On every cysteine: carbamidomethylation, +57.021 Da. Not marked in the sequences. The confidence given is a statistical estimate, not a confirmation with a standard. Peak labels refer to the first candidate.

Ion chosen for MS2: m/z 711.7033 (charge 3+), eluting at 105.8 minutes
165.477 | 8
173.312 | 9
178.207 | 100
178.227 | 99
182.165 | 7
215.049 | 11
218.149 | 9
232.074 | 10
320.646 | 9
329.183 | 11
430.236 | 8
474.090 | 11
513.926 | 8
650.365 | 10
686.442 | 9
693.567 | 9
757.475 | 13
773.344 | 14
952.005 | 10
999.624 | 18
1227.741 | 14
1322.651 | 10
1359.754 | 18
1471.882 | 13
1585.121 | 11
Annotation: 218.149 = y2 +AK, 686.442 = y6, 757.475 = y7 +A, 999.624 = y8 +K(gg), 1227.741 = y10 +DL, 1471.882 = y12 +LM, 232.074 = b2 +AC, 329.183 = y3-H2O
Assignment: ACDESVLMDLK(gg)ALLLEAK
Posterior probability: 90%
Other contenders: none found
Molecular formula: C91H157N23O31S2
Calculated mass: 2132.0857 Da
Share of listed intensity explained: 22%
Bond coverage: 7 of 17
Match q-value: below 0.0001
From protein: Probable ATP-dependent RNA helicase DDX41 (DDX41, Q9UJV9)
Protein positions: 539-556
Taxon: Homo sapiens
Order not shown by the fragments: A1-C2, D3-V6, L7-M8, D9-L10, L13-E16, A17-K18

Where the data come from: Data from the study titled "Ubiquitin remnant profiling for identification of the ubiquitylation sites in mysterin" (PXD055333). Sample source (organism): Homo sapiens. The sample: strain: HEK293T; material: cells; genotype: mysterin RING finger mutant (H4014N) overexpression; extract: K-ε-GG ubiquitin remnant peptide enrichment. Digest: trypsin. Note that the data were acquired on Orbitrap Fusion Lumos with HCD fragmentation.